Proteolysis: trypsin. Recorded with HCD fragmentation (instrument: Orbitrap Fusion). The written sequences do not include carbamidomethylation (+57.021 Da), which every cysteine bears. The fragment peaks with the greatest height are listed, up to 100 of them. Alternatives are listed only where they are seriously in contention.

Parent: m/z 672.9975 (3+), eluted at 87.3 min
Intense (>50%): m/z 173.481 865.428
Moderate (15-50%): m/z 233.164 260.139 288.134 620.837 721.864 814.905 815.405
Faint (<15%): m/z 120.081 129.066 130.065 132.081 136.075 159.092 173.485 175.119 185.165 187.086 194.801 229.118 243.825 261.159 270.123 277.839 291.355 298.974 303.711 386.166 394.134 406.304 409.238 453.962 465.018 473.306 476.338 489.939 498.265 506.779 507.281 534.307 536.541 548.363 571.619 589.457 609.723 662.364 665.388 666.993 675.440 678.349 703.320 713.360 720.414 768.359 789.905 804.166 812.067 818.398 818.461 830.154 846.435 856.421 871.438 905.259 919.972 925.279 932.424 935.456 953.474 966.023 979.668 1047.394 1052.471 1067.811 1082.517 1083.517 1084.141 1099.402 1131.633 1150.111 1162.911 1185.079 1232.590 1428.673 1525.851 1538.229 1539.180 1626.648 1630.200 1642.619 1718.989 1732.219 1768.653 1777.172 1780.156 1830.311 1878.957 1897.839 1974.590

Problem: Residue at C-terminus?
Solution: Arginine, R.

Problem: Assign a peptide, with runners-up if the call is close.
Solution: TWTWSDVEVTGTRPPER
Probability: 99%
Alternative assignments: none in contention

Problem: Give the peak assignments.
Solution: y15^2 at 865.428; y14^2 M+1 at 815.405; y13^2 at 721.864; a2 at 260.139; y14^2 at 814.905; b2 at 288.134; y11^2 at 620.837; parent-H2O^3 at 666.993; y12^2 at 678.349; y4 at 498.265; Imm-W at 159.092; y1 at 175.119; y9^2 M+1 at 507.281; y15-H2O^2 at 856.421; b2-H2O at 270.123; y9^2 at 506.779

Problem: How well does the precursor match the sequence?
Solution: The calculated m/z equals 672.9973; accordingly, the error equals +0.3 ppm.